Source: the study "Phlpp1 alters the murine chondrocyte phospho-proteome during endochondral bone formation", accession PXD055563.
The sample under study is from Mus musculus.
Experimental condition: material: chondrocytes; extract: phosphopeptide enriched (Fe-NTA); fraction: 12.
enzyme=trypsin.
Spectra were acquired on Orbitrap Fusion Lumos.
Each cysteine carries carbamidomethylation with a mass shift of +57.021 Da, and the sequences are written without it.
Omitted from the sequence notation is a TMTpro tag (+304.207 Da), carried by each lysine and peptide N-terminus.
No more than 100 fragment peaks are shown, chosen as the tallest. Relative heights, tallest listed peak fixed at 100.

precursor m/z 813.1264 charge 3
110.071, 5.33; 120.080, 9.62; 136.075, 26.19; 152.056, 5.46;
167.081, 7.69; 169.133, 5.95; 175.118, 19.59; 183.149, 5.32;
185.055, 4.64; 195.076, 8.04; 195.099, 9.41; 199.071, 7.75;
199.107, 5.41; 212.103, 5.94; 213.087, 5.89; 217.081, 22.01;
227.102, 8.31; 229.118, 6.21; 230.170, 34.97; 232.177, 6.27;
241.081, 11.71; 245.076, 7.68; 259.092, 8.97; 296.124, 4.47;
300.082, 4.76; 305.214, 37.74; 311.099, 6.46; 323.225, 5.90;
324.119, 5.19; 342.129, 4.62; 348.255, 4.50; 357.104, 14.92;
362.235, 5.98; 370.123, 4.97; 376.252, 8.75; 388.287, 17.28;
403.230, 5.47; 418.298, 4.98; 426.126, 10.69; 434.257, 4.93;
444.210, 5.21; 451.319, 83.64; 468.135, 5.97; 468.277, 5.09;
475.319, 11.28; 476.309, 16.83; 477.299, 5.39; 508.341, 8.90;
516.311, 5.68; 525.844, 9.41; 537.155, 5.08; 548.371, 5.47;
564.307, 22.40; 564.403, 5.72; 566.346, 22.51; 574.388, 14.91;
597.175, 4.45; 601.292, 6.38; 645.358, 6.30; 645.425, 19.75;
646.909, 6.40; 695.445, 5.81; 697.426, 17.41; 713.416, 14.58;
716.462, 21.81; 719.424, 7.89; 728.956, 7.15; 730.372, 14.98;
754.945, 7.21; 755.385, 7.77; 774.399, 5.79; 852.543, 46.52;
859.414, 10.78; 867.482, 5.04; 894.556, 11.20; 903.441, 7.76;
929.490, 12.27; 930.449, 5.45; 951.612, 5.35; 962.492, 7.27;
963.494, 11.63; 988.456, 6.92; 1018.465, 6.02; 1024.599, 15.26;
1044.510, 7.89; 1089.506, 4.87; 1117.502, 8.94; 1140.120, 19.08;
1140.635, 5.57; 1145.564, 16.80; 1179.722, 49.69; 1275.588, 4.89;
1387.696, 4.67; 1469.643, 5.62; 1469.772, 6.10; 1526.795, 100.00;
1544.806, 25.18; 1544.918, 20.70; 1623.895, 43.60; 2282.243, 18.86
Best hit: KDVVELTDDTFDK
Confidence: firm, 99%
Could also be: none found
Modified residues: only the fixed ones | Monoisotopic mass: 2436.3570 Da | Mass error: +0.2 ppm | Share of listed intensity explained: 32% | Bond coverage: 11 of 12 | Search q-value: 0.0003 | Observed mass: 2436.357 Da | Stretches of unproven order: K1-D2
Labelled peaks: 120.080 -> F immonium | 305.214 -> tag ion | 451.319 -> y1 | 476.309 -> b3++ | 525.844 -> b4++ | 566.346 -> y2 | 646.909 -> b6++ | 697.426 -> b7++ | 713.416 -> y3 | 754.945 -> b8++ | 852.543 -> b2 | 929.490 -> y5 | 951.612 -> b3 | 1044.510 -> y6 | 1145.564 -> y7 | 1179.722 -> b5 | 1387.696 -> y9 | 1623.895 -> b9